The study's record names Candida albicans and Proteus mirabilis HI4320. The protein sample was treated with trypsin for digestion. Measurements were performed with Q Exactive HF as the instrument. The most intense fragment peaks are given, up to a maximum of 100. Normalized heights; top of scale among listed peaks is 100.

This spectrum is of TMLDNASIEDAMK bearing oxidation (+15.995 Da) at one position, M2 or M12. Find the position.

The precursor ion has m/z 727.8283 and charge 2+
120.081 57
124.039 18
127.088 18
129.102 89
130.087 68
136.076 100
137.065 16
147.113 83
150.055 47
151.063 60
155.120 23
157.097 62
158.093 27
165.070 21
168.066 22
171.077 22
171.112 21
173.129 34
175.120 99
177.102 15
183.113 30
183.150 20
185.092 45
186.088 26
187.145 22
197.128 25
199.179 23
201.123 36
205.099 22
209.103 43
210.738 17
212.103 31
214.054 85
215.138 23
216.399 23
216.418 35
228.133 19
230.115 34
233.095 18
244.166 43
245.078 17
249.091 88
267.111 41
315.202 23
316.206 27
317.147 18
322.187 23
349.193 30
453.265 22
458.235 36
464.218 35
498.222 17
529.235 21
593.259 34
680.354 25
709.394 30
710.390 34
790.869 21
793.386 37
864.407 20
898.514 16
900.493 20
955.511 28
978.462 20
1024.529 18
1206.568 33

It is M2, and not M12, that fits b2 at 249.091, y4 at 464.218 and y7 at 793.386. The site turns out to be M2: TM(+15.99)LDNASIEDAMK.

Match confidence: 0.99
Fragment annotation:
129.102,y1-H2O
130.087,y1-NH3
147.113,y1
185.092,b2-CH4SO
249.091,b2
349.193,y3
464.218,y4
593.259,y5
793.386,y7
864.407,y8
978.462,y9
1206.568,y11